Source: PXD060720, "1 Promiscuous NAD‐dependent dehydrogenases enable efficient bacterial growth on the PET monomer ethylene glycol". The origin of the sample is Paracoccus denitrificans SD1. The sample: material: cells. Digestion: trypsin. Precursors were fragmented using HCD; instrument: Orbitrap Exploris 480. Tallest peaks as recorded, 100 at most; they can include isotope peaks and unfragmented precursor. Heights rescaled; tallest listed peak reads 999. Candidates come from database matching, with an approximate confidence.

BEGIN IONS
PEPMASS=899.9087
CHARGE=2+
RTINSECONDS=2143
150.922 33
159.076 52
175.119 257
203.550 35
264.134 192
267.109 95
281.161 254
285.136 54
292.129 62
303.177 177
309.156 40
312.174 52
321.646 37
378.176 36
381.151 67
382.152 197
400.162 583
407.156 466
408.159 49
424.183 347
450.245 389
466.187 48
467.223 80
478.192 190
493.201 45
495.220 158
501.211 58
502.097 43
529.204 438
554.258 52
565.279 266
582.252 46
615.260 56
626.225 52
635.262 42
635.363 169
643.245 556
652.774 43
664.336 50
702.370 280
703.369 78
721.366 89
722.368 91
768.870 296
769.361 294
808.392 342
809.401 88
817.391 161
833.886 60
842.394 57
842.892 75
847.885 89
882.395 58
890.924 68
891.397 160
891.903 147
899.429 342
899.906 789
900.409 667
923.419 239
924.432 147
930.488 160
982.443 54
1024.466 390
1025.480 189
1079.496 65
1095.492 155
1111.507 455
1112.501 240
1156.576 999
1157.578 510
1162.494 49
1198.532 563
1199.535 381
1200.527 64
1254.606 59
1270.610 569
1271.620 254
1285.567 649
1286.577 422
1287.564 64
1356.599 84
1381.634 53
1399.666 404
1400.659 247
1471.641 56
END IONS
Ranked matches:
1. DFHENPELDYQVHR (confidence 0.99)
Elemental formula: C79H111N23O26
Calculated monoisotopic mass: 1797.8071 Da
Matched intensity: 52%
Bond coverage: 10 of 13
Organism: Paracoccus denitrificans
Precursor neutral mass: 1797.803 Da
Residues the ladder does not order: P6-E7, Y10-V12
What each peak is:
175.119: y1
264.134: YQ-CO internal
267.109: HE internal
285.136: FH internal
292.129: YQ internal
312.174: y2
381.151: HEN internal
382.152: b3-H2O
400.162: b3
407.156: DYQ internal
408.159: DYQ internal isotope
501.211: a4
529.204: b4
626.225: b5-NH3
643.245: b5
702.370: y5
703.369: y5 isotope
768.870: y12^2+
817.391: y6
833.886: y13-NH3^2+
842.394: y13^2+
842.892: y13^2+ isotope
891.397: precursor-NH3^2+
891.903: precursor-NH3^2+ isotope
899.906: precursor^2+
900.409: precursor^2+ isotope
930.488: y7
982.443: b8
1156.576: y9
1157.578: y9 isotope
1270.610: y10
1271.620: y10 isotope
1381.634: y11-H2O
1399.666: y11
1400.659: y11 isotope